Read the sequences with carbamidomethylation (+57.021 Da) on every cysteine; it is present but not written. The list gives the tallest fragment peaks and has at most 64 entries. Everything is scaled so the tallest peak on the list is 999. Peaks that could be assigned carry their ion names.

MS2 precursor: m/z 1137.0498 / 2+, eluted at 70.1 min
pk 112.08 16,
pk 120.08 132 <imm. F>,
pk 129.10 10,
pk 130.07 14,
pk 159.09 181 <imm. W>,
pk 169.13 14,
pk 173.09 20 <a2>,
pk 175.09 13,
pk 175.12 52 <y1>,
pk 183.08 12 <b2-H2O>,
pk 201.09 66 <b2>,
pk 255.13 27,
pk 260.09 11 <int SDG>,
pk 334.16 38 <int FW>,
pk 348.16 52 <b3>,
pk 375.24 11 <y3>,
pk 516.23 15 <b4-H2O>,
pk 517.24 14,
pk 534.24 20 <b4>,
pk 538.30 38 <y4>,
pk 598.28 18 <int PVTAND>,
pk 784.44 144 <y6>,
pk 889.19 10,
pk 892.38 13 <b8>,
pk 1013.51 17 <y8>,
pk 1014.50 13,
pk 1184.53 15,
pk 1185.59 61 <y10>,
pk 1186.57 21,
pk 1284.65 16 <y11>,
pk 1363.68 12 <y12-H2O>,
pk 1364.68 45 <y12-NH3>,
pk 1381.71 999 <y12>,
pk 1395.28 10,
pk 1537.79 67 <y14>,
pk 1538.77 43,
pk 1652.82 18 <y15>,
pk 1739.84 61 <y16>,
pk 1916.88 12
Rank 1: EAFWSDGVPVTANDFVYSIR [99%]
Mods: none
Formula: C105H149N25O32
Mass error: +2.2 ppm
Backbone bonds with an ion: 13 of 19
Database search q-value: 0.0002
Measured neutral mass: 2272.085 Da
Residues the ladder does not order: E1-A2, G7-V8, T11-A12, N13-D14, F15-V16, S18-I19

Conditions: The sample: organism: Treponema pedis; material: cell pellet. Enzymatic digestion was performed using trypsin. Instrument for these spectra: Q Exactive.